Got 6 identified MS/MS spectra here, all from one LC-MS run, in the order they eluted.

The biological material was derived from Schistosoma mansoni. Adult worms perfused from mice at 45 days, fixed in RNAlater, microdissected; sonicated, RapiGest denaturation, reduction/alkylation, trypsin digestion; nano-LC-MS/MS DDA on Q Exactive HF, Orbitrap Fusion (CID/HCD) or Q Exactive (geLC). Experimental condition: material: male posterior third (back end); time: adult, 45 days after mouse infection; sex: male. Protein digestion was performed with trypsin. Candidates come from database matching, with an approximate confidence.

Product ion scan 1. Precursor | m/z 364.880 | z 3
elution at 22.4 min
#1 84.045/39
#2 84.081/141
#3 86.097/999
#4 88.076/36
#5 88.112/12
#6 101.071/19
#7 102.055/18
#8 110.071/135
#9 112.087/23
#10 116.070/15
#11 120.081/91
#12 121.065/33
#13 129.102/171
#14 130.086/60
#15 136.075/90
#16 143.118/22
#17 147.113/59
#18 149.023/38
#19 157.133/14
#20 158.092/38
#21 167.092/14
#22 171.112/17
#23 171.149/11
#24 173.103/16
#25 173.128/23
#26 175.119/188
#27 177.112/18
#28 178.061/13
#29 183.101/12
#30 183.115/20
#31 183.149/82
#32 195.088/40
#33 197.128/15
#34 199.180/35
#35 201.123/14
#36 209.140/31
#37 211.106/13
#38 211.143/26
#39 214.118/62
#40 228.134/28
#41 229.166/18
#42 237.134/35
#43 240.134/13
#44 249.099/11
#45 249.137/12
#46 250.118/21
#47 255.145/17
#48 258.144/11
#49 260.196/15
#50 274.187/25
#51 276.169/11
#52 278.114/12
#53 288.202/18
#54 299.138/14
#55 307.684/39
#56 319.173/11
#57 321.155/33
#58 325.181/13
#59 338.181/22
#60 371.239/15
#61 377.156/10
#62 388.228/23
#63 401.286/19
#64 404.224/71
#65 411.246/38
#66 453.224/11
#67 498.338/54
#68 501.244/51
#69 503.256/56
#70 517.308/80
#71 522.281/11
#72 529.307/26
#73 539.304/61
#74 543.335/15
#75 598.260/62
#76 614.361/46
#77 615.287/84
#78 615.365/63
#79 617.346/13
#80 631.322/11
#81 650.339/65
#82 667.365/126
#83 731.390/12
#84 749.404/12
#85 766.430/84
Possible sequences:
* LGGVVQQHVR | confident, 99%
Elemental formula: C47H81N17O13 | Backbone bonds with an ion: 8 of 9 | Species: Schistosoma mansoni
Marked peaks: 175.12 -> y1, 274.19 -> y2, 411.25 -> y3, 539.30 -> y4, 667.37 -> y5, 766.43 -> y6, 171.11 -> b2, 228.13 -> b3, 158.09 -> y1-17, 522.28 -> y4-17, 650.34 -> y5-17, 749.40 -> y6-17, 143.12 -> a2, 209.14 -> internal HV-28, 214.12 -> internal GGV, 237.13 -> internal HV, 84.05 -> imm. Q-17, 86.10 -> imm. L/I, 101.07 -> imm. Q, 110.07 -> imm. H, 112.09 -> imm. R-17

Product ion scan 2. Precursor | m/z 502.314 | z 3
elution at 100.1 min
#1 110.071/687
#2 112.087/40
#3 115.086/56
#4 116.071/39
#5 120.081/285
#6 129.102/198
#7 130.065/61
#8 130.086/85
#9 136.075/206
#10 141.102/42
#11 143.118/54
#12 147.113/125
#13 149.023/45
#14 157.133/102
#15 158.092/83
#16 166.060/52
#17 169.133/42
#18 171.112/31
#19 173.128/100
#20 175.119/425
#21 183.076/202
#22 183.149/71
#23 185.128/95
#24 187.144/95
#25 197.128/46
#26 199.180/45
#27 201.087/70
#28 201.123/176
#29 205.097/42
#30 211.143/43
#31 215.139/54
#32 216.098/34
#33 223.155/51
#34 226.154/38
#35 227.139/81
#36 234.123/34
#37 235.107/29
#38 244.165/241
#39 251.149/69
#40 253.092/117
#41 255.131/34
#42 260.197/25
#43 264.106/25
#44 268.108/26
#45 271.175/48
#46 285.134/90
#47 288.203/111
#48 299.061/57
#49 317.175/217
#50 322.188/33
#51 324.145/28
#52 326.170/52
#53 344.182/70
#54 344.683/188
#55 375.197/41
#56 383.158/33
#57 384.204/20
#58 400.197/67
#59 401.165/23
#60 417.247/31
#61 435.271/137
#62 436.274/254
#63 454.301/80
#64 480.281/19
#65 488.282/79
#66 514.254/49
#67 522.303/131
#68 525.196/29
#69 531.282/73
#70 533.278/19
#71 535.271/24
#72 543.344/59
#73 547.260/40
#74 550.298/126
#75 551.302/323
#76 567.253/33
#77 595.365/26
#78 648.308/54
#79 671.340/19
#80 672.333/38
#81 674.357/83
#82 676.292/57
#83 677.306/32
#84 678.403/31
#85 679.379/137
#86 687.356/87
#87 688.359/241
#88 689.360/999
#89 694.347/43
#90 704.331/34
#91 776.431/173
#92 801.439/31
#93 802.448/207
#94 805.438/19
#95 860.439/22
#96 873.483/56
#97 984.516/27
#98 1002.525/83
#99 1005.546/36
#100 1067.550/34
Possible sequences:
* FHKPITLTIPLPK | probable, 90%
Elemental formula: C74H121N17O16 | Backbone bonds with an ion: 4 of 12
Marked peaks: 147.11 -> y1, 244.17 -> y2, 454.30 -> y4, 285.13 -> b2, 129.10 -> y1-18, 130.09 -> y1-17, 226.15 -> y2-18, 227.14 -> y2-17, 110.07 -> imm. H, 120.08 -> imm. F

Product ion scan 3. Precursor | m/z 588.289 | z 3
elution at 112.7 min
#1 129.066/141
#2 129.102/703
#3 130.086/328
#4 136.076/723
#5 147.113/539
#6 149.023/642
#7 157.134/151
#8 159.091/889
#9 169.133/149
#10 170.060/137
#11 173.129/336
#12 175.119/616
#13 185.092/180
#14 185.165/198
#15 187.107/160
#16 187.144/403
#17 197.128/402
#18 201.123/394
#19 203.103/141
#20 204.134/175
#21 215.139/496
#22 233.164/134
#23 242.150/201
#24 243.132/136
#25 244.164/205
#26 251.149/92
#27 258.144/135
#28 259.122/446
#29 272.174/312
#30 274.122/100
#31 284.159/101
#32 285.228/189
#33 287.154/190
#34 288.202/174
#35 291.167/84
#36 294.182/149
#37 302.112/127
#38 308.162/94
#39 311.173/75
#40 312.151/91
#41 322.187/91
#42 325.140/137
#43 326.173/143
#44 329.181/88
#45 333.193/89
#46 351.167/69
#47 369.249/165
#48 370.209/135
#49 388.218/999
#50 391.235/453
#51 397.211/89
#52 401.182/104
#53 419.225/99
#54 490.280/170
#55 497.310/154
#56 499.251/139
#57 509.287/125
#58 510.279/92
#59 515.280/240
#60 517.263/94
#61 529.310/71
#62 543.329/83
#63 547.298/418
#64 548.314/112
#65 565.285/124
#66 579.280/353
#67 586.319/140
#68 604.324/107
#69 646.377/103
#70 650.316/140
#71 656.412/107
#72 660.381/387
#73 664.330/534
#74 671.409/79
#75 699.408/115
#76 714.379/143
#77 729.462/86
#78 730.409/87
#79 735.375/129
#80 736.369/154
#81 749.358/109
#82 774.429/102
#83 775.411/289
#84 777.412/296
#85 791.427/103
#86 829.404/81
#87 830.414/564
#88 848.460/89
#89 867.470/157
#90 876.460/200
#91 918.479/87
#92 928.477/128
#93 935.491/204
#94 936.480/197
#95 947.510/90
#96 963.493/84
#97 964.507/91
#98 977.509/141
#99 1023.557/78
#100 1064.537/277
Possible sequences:
* LTESGLSM(+15.99)VDWHPFK | confident, 99%
Elemental formula: C80H119N19O24S | Backbone bonds with an ion: 7 of 14 | Species: Schistosoma mansoni
Marked peaks: 147.11 -> y1, 294.18 -> y2, 391.24 -> y3, 714.38 -> y5, 829.40 -> y6, 928.48 -> y7, 215.14 -> b2, 129.10 -> y1-18, 130.09 -> y1-17, 197.13 -> b2-18, 326.17 -> b3-18, 187.14 -> a2, 159.09 -> imm. W

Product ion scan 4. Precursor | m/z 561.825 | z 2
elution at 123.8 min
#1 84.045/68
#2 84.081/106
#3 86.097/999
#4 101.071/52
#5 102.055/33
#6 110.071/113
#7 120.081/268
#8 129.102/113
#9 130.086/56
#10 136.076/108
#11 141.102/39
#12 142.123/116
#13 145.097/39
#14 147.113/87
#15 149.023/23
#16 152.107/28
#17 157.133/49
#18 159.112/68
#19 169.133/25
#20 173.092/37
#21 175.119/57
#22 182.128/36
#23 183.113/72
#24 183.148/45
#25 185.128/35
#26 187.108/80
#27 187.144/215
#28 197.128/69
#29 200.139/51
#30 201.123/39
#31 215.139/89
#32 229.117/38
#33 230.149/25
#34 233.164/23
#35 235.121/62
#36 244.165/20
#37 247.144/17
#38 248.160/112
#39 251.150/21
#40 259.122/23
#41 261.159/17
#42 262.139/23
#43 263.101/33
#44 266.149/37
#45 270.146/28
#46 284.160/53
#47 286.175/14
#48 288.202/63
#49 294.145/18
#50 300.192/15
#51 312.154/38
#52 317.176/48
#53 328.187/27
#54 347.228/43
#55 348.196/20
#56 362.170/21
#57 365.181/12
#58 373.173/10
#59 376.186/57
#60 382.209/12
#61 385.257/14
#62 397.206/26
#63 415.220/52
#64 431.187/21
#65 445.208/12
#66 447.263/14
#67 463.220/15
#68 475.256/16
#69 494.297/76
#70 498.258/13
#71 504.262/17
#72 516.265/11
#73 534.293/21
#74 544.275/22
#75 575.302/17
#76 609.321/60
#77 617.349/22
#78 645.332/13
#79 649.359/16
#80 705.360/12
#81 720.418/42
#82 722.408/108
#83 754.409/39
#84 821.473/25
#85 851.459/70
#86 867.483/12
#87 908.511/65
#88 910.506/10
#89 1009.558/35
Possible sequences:
* ITSVLDFVTK | confident, 99%
Elemental formula: C52H87N11O16 | Backbone bonds with an ion: 9 of 9
Marked peaks: 147.11 -> y1, 248.16 -> y2, 347.23 -> y3, 494.30 -> y4, 609.32 -> y5, 722.41 -> y6, 821.47 -> y7, 908.51 -> y8, 1009.56 -> y9, 215.14 -> b2, 129.10 -> y1-18, 130.09 -> y1-17, 230.15 -> y2-18, 197.13 -> b2-18, 284.16 -> b3-18, 187.14 -> a2, 159.11 -> internal SV-28, 183.11 -> internal VT-18, 187.11 -> internal SV, 201.12 -> internal VT, 229.12 -> internal LD, 247.14 -> internal FV, 263.10 -> internal DF, 300.19 -> internal SVL, 328.19 -> internal VLD, 362.17 -> internal DFV, 376.19 -> internal LDF, 415.22 -> internal SVLD, 463.22 -> internal DFVT, 475.26 -> internal VLDF, 84.08 -> imm. K-17, 86.10 -> imm. L/I, 120.08 -> imm. F

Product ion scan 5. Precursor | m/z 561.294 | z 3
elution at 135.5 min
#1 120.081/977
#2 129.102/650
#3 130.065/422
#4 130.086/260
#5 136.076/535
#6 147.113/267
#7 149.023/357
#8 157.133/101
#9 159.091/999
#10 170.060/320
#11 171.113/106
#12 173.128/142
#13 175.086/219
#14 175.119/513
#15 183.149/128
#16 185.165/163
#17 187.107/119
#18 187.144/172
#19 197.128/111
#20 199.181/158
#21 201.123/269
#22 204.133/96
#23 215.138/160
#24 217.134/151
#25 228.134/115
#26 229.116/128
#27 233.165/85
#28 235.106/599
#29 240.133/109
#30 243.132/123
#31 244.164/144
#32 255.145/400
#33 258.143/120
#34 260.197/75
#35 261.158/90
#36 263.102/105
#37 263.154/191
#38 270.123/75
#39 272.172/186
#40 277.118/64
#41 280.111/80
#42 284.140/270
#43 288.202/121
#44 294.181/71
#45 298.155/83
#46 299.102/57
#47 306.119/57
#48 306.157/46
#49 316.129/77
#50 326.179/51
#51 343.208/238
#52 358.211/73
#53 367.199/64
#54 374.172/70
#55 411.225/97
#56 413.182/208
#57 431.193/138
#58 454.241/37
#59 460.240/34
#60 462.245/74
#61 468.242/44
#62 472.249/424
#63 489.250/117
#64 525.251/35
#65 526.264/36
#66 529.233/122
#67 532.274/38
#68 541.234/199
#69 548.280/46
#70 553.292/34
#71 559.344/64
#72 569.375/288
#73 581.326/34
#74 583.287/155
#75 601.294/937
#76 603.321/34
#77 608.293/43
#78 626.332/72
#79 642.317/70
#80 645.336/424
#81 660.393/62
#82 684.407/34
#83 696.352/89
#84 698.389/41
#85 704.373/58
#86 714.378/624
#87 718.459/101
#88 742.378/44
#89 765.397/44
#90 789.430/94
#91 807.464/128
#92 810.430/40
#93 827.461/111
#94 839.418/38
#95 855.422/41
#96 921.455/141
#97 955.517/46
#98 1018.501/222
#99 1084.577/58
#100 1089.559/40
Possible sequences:
* WKPWEQLIEEAPR | confident, 99%
Elemental formula: C79H116N20O21 | Backbone bonds with an ion: 8 of 12 | Species: Schistosoma mansoni
Marked peaks: 175.12 -> y1, 272.17 -> y2, 343.21 -> y3, 472.25 -> y4, 601.29 -> y5, 714.38 -> y6, 827.46 -> y7, 955.52 -> y8, 855.42 -> b6, 255.15 -> y2-17, 326.18 -> y3-17, 454.24 -> y4-18, 583.29 -> y5-18, 810.43 -> y7-17, 298.16 -> b2-17, 413.18 -> internal PWE, 159.09 -> imm. W

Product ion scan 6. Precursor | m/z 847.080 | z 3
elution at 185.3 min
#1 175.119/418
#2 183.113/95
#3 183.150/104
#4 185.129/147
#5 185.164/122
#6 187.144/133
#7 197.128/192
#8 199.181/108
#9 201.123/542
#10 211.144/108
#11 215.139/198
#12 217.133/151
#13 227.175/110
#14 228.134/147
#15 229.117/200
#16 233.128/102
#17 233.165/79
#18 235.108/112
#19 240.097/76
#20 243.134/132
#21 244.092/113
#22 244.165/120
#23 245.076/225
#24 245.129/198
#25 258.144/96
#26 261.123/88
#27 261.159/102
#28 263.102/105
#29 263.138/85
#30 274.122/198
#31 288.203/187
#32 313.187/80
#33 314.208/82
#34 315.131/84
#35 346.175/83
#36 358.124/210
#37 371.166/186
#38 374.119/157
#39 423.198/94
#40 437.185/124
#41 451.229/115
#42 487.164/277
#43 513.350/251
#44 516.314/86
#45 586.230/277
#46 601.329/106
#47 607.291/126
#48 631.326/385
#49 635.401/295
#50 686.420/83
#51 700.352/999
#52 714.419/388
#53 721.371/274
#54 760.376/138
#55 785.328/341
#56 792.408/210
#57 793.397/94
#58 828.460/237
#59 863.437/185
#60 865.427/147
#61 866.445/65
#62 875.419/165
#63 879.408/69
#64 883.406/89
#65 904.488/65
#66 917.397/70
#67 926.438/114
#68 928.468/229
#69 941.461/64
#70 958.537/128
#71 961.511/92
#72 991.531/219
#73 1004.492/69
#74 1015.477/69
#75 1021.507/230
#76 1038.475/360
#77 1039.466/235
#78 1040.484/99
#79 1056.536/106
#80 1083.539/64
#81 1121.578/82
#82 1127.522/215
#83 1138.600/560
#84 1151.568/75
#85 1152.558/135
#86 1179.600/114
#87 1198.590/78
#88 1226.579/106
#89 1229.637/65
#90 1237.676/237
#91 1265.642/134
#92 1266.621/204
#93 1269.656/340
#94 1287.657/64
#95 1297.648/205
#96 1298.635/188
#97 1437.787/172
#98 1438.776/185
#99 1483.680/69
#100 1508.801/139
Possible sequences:
* (-17.03)-QLFGDC(+57.02)GRPLVAWQIDPFGHSR | probable, 90%
Elemental formula: C115H167N33O31S | Backbone bonds with an ion: 8 of 21 | Species: Schistosoma mansoni
Marked peaks: 175.12 -> y1, 700.35 -> y6, 928.47 -> y8, 1056.54 -> y9, 917.40 -> b8, 1127.52 -> b10, 1226.58 -> b11, 1297.65 -> b12, 245.13 -> y2-17, 197.13 -> a2